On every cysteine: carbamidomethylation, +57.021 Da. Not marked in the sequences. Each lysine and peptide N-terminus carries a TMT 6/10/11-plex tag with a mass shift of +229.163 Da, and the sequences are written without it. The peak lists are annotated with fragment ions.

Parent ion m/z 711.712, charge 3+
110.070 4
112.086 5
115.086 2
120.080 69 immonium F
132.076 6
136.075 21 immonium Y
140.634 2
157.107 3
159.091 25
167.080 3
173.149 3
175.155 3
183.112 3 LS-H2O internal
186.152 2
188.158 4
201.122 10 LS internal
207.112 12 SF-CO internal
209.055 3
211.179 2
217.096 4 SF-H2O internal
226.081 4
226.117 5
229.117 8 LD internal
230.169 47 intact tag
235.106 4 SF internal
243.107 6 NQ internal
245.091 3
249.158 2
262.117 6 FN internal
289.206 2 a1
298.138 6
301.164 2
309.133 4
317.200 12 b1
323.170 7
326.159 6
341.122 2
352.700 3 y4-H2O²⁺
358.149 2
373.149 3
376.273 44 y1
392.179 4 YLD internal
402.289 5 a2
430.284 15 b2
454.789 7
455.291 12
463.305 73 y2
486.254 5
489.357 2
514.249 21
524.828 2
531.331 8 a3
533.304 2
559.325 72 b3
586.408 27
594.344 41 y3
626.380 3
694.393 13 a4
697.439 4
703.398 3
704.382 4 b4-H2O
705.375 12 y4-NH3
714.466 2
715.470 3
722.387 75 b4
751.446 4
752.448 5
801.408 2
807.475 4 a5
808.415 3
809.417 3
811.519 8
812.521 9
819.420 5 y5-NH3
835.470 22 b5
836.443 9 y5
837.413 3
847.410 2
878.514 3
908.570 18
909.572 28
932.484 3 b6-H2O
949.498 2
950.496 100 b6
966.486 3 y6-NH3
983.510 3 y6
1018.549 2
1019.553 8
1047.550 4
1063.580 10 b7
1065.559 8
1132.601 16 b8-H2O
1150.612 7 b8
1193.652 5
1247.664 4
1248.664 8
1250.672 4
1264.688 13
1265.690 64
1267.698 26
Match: SLEYLDLSFNQMSK, probability 99%
Mods: only the fixed ones | Formula: C90[13C]8H155N19[15N]2O29S | Monoisotopic mass: 2132.1229 Da | Matched intensity: 63% | Backbone bonds with an ion: 12 of 13 | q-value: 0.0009 | Residues the ladder does not order: N10-Q11

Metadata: Digested with trypsin. Fragmented by HCD.